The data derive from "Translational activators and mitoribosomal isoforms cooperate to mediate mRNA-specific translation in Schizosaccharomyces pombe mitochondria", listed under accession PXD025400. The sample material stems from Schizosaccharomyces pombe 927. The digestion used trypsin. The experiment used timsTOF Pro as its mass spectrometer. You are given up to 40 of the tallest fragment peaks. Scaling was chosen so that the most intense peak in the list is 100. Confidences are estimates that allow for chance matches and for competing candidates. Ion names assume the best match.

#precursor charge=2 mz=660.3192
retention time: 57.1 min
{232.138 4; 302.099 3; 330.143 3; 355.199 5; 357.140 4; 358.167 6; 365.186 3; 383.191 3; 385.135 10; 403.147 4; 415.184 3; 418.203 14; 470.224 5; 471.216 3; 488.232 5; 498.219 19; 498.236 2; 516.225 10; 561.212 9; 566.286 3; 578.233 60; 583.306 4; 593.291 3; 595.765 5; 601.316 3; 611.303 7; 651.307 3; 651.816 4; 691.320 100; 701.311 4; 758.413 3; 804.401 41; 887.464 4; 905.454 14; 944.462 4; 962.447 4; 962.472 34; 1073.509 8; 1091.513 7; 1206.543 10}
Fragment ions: 232.138 (y2 +GR), 418.203 (y4 +AD), 578.233 (y5 +C(+57.02)), 691.320 (y6 +I), 804.401 (y7 +I), 905.454 (y8 +T), 962.472 (y9 +G), 1091.513 (y10 +E), 1206.543 (y11 +D), 358.167 (b3 +LDE), 415.184 (b4 +G), 516.225 (b5 +T), 330.143 (y3-17), 561.212 (y5-17), 944.462 (y9-18), 1073.509 (y10-18), 498.219 (b5-18), 611.303 (b6-18), 488.232 (a5), 651.307 (precursor-18(2+)), 302.099 (internal DEG), 403.147 (internal DEGT)
Candidates:
* LDEGTIIC(+57.02)ADGR, 0.99
Elemental formula: C53H90N16O21S; Precursor mass error: +3.9 ppm; Share of listed intensity explained: 84%; Bonds covered: 9 of 11; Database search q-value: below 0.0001; Protein: Plasma membrane ATPase 1 (pma1, P09627); Position in protein: 202-213